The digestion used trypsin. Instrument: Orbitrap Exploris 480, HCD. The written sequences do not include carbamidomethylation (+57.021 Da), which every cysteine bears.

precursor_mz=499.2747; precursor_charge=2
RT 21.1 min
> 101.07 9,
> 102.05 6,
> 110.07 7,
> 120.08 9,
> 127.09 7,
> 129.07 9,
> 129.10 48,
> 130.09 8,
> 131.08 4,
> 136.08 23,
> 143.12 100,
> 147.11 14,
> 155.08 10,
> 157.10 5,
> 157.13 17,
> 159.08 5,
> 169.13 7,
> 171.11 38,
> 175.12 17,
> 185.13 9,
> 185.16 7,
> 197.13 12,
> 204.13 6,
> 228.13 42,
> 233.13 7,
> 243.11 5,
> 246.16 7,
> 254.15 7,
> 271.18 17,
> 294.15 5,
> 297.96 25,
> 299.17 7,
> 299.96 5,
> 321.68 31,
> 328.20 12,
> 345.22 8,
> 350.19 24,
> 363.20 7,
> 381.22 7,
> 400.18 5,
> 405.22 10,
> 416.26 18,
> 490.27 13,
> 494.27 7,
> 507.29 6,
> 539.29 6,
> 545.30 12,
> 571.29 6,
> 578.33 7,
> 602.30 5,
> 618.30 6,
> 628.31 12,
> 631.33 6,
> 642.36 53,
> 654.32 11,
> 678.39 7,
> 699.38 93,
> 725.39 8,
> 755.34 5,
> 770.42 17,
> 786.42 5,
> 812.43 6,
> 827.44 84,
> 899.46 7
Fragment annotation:
a2+: 143.12
y7+: 699.38
y9+: 827.44
y6+: 642.36
b3+: 228.13
b2+: 171.11
y6++: 321.68
y7++: 350.19
y4+: 416.26
a4+: 271.18
y1+: 175.12
y8+: 770.42
p-H2O++: 490.27
y5+: 545.30
y3-NH3+: 328.20
GP internal: 155.08
y9-H2O++: 405.22
GA-CO internal: 101.07
GA internal: 129.07
y3+: 345.22
y2+: 246.16
GP-CO internal: 127.09
b4+: 299.17
imm. E: 102.05
Putative peptide: GLGAGPEAVAR (prob. 0.99)
Modifications: none
Chemical formula: C42H72N14O14
Theoretical neutral mass: 996.5352 Da
Mass error: -0.4 ppm
Bond coverage: 9 of 10
Measured neutral mass: 996.535 Da
Specificity: one end was not made by the enzyme